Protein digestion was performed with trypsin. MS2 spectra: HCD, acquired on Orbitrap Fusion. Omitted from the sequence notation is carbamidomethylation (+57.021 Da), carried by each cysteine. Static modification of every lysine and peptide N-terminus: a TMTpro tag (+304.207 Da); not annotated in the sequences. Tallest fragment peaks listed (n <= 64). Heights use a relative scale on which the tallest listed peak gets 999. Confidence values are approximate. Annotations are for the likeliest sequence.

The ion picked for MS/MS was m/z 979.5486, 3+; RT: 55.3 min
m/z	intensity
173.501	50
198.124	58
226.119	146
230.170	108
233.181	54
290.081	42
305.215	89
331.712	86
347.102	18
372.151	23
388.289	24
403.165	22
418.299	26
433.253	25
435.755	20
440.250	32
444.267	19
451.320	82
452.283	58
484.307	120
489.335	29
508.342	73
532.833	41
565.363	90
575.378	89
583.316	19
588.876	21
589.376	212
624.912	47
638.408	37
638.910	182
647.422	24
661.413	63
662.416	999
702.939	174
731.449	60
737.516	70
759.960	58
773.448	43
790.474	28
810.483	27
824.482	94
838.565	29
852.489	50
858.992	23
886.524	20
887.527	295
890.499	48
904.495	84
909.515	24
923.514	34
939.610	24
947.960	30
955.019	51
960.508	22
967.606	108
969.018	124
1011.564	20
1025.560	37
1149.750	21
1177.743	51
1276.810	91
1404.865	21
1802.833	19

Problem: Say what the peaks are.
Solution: y_1 +K 451.32 | y_2 +G 508.34 | y_3 +G 565.36 | y_4 +P 662.42 | y_4 2+ 331.71 | y_5 +Q 790.47 | y_6 +P 887.53 | y_6 2+ 444.27 | b_1 +K 737.52 | b_2 +T 838.57 | b_3 +E 967.61 | b_3 2+ 484.31 | b_4 2+ +P 532.83 | b_5 +L 1177.74 | b_5 2+ 589.38 | b_6 +V 1276.81 | b_6 2+ 638.91 | b_7 +Q 1404.87 | b_7 2+ 702.94 | b_8 2+ +G 731.45 | b_9 2+ +G 759.96 | b_10 2+ +E 824.48 | b_11 2+ +C 904.50 | b_12 2+ +E 969.02 | b_13 2+ +L 1025.56 | y_5-NH3 773.45 | y_6-NH3 2+ 435.76 | b_12-NH3 2+ 960.51 | a_3 939.61 | a_5 1149.75 | internal-PQ-CO 198.12 | internal-PQ 226.12 | internal-EC 290.08 | internal-GEC 347.10 | internal-QGGE 372.15 | internal-CEL 403.17 | intact tag 305.22

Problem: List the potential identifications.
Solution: KTEPLVQGGECELPQPGGK
Chance of being right: 99%

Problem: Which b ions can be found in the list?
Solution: b1, b2, b3, b4, b5, b6, b7, b8, b9, b10, b11, b12 and b13.